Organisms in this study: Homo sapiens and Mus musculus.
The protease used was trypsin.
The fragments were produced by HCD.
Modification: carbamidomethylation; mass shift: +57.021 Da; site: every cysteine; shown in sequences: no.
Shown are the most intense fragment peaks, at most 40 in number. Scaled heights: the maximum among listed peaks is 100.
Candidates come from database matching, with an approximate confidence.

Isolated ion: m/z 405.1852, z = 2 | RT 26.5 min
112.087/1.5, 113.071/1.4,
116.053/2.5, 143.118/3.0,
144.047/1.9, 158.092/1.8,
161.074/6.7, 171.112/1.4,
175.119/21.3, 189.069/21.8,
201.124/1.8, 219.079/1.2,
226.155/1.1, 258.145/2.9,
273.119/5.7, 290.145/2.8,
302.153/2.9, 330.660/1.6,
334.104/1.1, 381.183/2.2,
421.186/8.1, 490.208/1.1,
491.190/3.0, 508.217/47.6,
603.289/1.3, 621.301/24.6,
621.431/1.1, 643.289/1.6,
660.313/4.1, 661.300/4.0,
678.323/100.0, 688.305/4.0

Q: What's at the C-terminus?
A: The residue is arginine (R).

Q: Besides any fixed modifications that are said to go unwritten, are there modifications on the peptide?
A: Negative.

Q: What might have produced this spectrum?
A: MGLSMDR [high]

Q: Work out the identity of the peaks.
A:
- y1, 175.119
- y2, 290.145
- y3, 421.186
- y4, 508.217
- y5, 621.301
- y6, 678.323
- b2, 189.069
- b3, 302.153
- y1-17, 158.092
- y2-17, 273.119
- y4-18, 490.208
- y4-17, 491.190
- y5-18, 603.289
- y6-18, 660.313
- y6-17, 661.300
- y6-18^2, 330.660
- a2, 161.074
- internal GL-28, 143.118
- internal GL, 171.112
- internal LS, 201.124
- internal SM, 219.079
- internal GLS, 258.145
- internal SMD, 334.104
- immonium R-17, 112.087

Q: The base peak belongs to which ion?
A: m/z 678.323 represents y6, namely the last 6 residues (GLSMDR), charge 1+.

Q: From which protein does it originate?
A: Heterogeneous nuclear ribonucleoprotein M (Hnrnpm, Q9D0E1, Mus musculus), residues 524 to 530 (shared; other genes: 1).

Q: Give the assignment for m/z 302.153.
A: That's b3 at m/z 302.153, in other words the first 3 residues (MGL), charge 1+.